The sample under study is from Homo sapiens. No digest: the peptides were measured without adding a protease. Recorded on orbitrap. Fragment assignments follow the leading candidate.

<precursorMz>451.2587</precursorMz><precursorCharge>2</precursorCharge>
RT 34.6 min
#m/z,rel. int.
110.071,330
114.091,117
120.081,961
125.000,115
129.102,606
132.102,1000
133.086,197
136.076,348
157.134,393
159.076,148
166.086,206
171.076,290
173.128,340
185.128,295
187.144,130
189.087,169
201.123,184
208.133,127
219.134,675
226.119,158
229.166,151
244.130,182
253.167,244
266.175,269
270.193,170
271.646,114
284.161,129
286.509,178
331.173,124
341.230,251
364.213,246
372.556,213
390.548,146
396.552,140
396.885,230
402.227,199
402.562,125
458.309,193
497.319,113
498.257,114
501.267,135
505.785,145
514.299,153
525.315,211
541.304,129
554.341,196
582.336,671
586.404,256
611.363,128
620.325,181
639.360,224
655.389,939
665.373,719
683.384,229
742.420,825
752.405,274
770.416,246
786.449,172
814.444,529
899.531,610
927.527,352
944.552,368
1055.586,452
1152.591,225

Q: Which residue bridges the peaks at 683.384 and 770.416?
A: The distance between the peaks is 87.032, which fits the residue mass of serine (S), 87.032.

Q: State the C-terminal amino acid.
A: Residue: leucine or isoleucine (L/I).

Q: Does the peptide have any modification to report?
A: Nope.

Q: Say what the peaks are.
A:
y1-18	114.091
y1	132.102
y2-18	201.123
y2	219.134
b2-17	253.167
b2	270.193
b3	341.230
a5	497.319
b5	525.315
a6	554.341
b6	582.336
a7	655.389
b7-18	665.373
b7	683.384
a8	742.420
b8-18	752.405
b8	770.416

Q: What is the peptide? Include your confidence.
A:
#1 IRAPSGTSL | very strong

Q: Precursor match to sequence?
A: The m/z should be 451.2587 in theory, so the error is 0.0 ppm.

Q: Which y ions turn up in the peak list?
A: y1 and y2.